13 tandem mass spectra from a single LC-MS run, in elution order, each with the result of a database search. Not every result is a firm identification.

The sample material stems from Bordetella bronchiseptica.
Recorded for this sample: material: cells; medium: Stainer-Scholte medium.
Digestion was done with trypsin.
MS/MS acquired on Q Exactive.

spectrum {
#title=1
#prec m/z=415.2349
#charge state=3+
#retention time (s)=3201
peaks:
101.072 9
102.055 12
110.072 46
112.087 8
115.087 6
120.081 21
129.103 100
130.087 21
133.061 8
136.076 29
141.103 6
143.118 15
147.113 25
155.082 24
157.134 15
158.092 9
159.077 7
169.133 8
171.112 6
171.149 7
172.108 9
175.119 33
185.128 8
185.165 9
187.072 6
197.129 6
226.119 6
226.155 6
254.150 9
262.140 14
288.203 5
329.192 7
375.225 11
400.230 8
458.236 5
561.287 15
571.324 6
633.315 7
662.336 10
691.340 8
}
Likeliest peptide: VKPGVTTGELDK
Match probability: 0.90
Close rivals: none in contention
Error: +0.7 ppm
Order taken from the database: V1-T6, G8-E9
Matched peaks: 147.11 y1+, 262.14 y2+, 375.23 y3+, 561.29 y5+, 662.34 y6+, 129.10 y1-H2O+, 130.09 y1-NH3+, 102.06 immonium E

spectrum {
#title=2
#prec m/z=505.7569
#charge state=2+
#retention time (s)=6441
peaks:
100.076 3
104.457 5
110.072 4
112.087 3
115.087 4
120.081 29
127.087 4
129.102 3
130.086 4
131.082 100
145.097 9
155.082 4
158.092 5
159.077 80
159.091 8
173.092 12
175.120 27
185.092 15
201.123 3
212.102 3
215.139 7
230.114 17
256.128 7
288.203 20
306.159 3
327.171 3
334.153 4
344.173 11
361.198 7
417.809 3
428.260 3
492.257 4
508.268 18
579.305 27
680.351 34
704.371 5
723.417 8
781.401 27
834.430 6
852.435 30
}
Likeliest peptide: SAATTAFWR
Match probability: 0.99
Close rivals: none in contention
Error: +1.1 ppm
Order taken from the database: S1-A2
Matched peaks: 175.12 y1+, 361.20 y2+, 508.27 y3+, 579.31 y4+, 680.35 y5+, 781.40 y6+, 852.44 y7+, 159.08 b2+, 230.11 b3+, 158.09 y1-NH3+, 344.17 y2-NH3+, 834.43 y7-H2O+, 212.10 b3-H2O+, 131.08 a2+, 145.10 AT-CO internal, 155.08 AT-H2O internal, 173.09 AT internal, 306.16 FW-CO internal, 334.15 FW internal, 112.09 immonium R-NH3, 120.08 immonium F, 159.09 immonium W

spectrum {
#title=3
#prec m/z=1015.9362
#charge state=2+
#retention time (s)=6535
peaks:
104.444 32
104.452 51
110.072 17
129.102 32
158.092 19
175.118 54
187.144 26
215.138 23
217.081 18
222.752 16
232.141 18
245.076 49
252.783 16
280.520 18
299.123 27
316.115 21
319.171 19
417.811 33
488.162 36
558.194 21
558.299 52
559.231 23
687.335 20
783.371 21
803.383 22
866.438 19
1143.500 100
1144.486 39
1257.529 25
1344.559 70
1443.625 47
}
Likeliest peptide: DEADGVVSNPEDDEPAASGR at M+1
Match probability: 0.99
Close rivals: none in contention
Order taken from the database: D1-E2, D4-G5, P10-D13, P15-A17
Matched peaks: 175.12 y1+, 232.14 y2+, 319.17 y3+, 558.30 y6+, 687.34 y7+, 1143.50 y11+, 1257.53 y12+, 1344.56 y13+, 1443.63 y14+, 245.08 b2+, 316.12 b3+, 488.16 b5+, 158.09 y1-NH3+, 217.08 a2+

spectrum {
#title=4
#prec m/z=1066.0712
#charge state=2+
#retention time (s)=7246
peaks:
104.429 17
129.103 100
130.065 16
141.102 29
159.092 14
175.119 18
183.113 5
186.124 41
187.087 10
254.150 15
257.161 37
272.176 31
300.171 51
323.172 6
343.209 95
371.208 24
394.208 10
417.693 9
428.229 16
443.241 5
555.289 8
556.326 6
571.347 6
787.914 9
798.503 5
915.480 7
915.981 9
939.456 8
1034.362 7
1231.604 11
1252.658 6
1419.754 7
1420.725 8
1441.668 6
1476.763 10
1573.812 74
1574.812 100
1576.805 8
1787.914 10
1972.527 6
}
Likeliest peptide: LWAGKPGPAALQAQGQPDPAR at M+2
Match probability: 0.98
Close rivals: none in contention
Order taken from the database: L1-W2, G7-Q12, A13-Q16, P17-D18, P19-A20
Matched peaks: 175.12 y1+, 343.21 y3+, 555.29 y5+, 939.46 y9+, 1476.76 y15+, 1573.81 y16+, 915.48 y19++, 300.17 b2+, 371.21 b3+, 428.23 b4+, 556.33 b5+, 272.18 a2+, 186.12 GK internal, 257.16 AGK internal, 323.17 PGPA internal, 394.21 PGPAA internal, 443.24 WAGK internal, 159.09 immonium W, 915.98 y19++ isotope, 1574.81 y16+ isotope

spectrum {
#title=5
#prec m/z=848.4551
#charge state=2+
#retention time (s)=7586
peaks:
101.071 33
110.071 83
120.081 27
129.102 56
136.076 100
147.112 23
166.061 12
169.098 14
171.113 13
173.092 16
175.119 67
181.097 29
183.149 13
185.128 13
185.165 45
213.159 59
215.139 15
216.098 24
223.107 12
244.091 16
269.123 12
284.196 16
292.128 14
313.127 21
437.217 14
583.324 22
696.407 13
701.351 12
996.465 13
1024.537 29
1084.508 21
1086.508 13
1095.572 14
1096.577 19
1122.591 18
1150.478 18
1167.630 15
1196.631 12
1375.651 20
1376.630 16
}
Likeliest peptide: VLATNTAGAEALAHDIK at M+1
Match probability: 0.90
Close rivals: VLATN[Deamidated]TAGAEALAHDIK (0.05)
Deamidation and a 13C precursor both add about 1 Da.
Order taken from the database: V1-L2, T4-N5, G8-A11, A13-I16
Matched peaks, taking the likeliest candidate: 147.11 y1+, 583.32 y5+, 696.41 y6+, 1024.54 y10+, 1095.57 y11+, 1196.63 y12+, 213.16 b2+, 284.20 b3+, 129.10 y1-H2O+, 185.17 a2+, 437.22 LAHD internal, 110.07 immonium H, 1096.58 y11+ isotope

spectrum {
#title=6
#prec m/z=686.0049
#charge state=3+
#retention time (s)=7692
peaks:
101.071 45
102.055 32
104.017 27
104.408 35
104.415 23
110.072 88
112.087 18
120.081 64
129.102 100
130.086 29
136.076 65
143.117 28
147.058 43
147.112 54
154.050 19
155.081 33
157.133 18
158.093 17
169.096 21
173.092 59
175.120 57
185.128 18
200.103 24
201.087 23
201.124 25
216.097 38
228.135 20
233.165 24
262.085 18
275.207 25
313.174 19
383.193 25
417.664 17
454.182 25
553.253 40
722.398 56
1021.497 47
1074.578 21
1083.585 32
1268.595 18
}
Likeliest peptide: MNAHVPAVDVPSDPHELAR at M+1
Match probability: 0.85
Close rivals: none in contention
Order taken from the database: M1-H4, P6-V10, P11-D13, H15-A18
Matched peaks: 175.12 y1+, 313.17 y5++, 722.40 y6+, 1021.50 y9+, 454.18 b4+, 553.25 b5+, 158.09 y1-NH3+, 383.19 PAVD internal, 102.06 immonium E, 110.07 immonium H, 112.09 immonium R-NH3

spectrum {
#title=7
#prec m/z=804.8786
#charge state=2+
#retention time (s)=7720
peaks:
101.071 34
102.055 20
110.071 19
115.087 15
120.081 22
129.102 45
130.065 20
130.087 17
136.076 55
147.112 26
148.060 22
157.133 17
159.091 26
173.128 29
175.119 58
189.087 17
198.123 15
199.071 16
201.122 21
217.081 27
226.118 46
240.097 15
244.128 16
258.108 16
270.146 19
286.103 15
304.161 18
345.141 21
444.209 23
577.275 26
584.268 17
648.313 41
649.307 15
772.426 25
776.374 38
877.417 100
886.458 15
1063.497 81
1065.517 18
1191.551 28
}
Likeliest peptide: LSSEQWTQAC[Carbamidomethyl]LER at M+1
Match probability: 0.99
Close rivals: none in contention
Order taken from the database: L1-S2, S3-E4, C10-L11
Matched peaks: 175.12 y1+, 304.16 y2+, 577.28 y4+, 648.31 y5+, 776.37 y6+, 877.42 y7+, 1063.50 y8+, 1191.55 y9+, 201.12 b2+, 270.15 b3-H2O+, 173.13 a2+, 189.09 SE-CO internal, 199.07 SE-H2O internal, 217.08 SE internal, 240.10 EQ-H2O internal, 258.11 EQ internal, 345.14 SEQ internal, 101.07 immonium Q, 102.06 immonium E, 159.09 immonium W

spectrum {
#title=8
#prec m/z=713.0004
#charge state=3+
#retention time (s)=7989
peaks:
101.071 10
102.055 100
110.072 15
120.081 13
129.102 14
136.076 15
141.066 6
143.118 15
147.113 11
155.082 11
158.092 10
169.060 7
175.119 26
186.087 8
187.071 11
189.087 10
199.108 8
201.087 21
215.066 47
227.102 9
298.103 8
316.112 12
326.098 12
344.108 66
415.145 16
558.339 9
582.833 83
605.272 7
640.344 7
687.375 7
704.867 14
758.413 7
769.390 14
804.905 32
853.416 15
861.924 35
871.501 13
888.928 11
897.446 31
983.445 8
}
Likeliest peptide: [Formyl]-DAEANAEEDHRLAELAQAR
Match probability: 0.85
Close rivals: none in contention
Error: -1.8 ppm
Order taken from the database: D1-A2, H10-R11, L15-A18
Matched peaks: 175.12 y1+, 558.34 y5+, 687.38 y6+, 758.41 y7+, 871.50 y8+, 582.83 y10++, 640.34 y11++, 704.87 y12++, 769.39 y13++, 804.91 y14++, 861.92 y15++, 897.45 y16++, 215.07 b2+, 344.11 b3+, 415.15 b4+, 158.09 y1-NH3+, 853.42 y15-NH3++, 888.93 y16-NH3++, 326.10 b3-H2O+, 187.07 a2+, 316.11 a3+, 186.09 AN internal, 201.09 AE internal, 101.07 immonium Q, 102.06 immonium E, 110.07 immonium H

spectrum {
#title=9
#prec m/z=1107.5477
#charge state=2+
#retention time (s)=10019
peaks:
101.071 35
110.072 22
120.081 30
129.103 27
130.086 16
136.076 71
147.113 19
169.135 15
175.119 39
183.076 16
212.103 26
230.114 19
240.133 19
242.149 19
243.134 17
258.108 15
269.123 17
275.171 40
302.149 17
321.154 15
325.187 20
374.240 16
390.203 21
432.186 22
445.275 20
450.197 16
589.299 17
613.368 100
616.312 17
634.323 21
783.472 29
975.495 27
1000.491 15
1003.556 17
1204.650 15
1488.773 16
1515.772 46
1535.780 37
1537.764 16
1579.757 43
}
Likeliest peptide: YGTQLAPTSGSM[Oxidation]GYGLPAAVGAK at M+1
Match probability: 0.90
Close rivals: none in contention
Order taken from the database: Y1-Q4, L5-A6, P7-M12, G13-Y14, G15-L16, P17-A18, G21-A22
Matched peaks: 147.11 y1+, 275.17 y3+, 374.24 y4+, 445.28 y5+, 613.37 y7+, 783.47 y9+, 1003.56 y11+, 450.20 b4+, 634.32 b6+, 129.10 y1-H2O+, 130.09 y1-NH3+, 1515.77 y17-CH4SO+, 432.19 b4-H2O+, 616.31 b6-H2O+, 212.10 TQ-H2O internal, 230.11 TQ internal, 240.13 PAA internal, 242.15 QL internal, 101.07 immonium Q, 136.08 immonium Y

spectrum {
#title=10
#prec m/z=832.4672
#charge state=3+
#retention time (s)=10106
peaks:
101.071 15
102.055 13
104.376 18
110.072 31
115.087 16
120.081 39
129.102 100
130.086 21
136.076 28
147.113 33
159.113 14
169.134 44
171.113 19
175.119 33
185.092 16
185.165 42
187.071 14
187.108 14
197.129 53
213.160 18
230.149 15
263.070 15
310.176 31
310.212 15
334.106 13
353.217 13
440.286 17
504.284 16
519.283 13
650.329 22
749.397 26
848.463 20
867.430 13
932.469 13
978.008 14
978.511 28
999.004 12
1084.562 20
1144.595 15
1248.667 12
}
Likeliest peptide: TKPVLPPGPVMVDVAGTTLTKDEK at M+2
Match probability: 0.60
Close rivals: none in contention
Matched peaks: 147.11 y1+, 519.28 y4+, 978.01 y19++, 230.15 b2+, 129.10 y1-H2O+, 130.09 y1-NH3+, 310.18 b3-NH3+, 102.06 immonium E, 978.51 y19++ isotope

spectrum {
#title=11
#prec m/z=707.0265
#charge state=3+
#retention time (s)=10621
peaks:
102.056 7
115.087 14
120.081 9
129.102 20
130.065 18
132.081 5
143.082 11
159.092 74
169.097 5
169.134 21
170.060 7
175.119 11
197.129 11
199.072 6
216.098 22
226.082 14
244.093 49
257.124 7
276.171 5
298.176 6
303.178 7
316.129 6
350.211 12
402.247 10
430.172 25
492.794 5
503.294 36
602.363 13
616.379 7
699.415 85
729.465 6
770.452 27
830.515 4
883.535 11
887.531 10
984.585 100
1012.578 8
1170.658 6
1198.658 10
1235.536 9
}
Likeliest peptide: AANEDGSFKWEIAPVTVAGR at M+1
Match probability: 0.99
Close rivals: none in contention
Order taken from the database: E4-K9, A18-G19
Matched peaks: 175.12 y1+, 303.18 y3+, 402.25 y4+, 503.29 y5+, 602.36 y6+, 699.42 y7+, 350.21 y7++, 770.45 y8+, 883.54 y9+, 1012.58 y10+, 1198.66 y11+, 143.08 b2+, 257.12 b3+, 1235.54 b11+, 115.09 a2+, 169.10 AP internal, 169.13 PV-CO internal, 197.13 PV internal, 216.10 NE-CO internal, 226.08 NE-H2O internal, 244.09 NE internal, 276.17 FK internal, 298.18 PVT internal, 316.13 WE internal, 102.06 immonium E, 120.08 immonium F, 159.09 immonium W

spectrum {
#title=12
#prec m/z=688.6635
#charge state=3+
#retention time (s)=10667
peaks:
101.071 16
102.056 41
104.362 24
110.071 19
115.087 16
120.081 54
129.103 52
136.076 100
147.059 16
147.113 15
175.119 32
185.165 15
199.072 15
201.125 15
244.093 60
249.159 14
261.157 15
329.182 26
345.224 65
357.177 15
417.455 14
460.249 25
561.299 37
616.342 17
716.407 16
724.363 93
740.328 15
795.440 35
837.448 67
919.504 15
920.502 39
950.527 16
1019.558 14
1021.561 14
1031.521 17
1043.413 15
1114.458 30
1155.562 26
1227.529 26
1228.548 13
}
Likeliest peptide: KFEDYGC[Propionamide]EAIIYTDIGR
Match probability: 0.70
Close rivals: none in contention
Matched peaks: 175.12 y1+, 345.22 y3+, 460.25 y4+, 561.30 y5+, 724.36 y6+, 837.45 y7+, 950.53 y8+, 1021.56 y9+, 740.33 b6+, 1043.41 b8+, 1114.46 b9+, 1227.53 b10+, 102.06 immonium E, 120.08 immonium F, 136.08 immonium Y

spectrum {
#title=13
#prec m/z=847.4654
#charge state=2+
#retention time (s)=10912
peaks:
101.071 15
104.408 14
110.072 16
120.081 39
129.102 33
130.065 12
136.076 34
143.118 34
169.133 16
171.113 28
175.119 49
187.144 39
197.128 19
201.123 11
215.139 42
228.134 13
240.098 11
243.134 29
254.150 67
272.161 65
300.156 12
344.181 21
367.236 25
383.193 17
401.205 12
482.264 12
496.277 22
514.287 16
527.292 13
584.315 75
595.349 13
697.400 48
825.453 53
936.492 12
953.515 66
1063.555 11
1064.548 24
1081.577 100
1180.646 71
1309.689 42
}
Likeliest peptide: GLTLEVQQQLGD[Dehydrated]GVVR
Match probability: 0.85
Close rivals: none in contention
Error: +0.2 ppm
Order taken from the database: G1-L2, D12-V15
Matched peaks: 175.12 y1+, 527.29 y5+, 584.32 y6+, 697.40 y7+, 825.45 y8+, 953.52 y9+, 1081.58 y10+, 1180.65 y11+, 1309.69 y12+, 171.11 b2+, 272.16 b3+, 514.29 b5+, 936.49 y9-NH3+, 1063.56 y10-H2O+, 1064.55 y10-NH3+, 254.15 b3-H2O+, 367.24 b4-H2O+, 496.28 b5-H2O+, 595.35 b6-H2O+, 143.12 a2+, 187.14 LT-CO internal, 197.13 LT-H2O internal, 215.14 LT internal, 228.13 VQ internal, 243.13 LE internal, 344.18 TLE internal, 101.07 immonium Q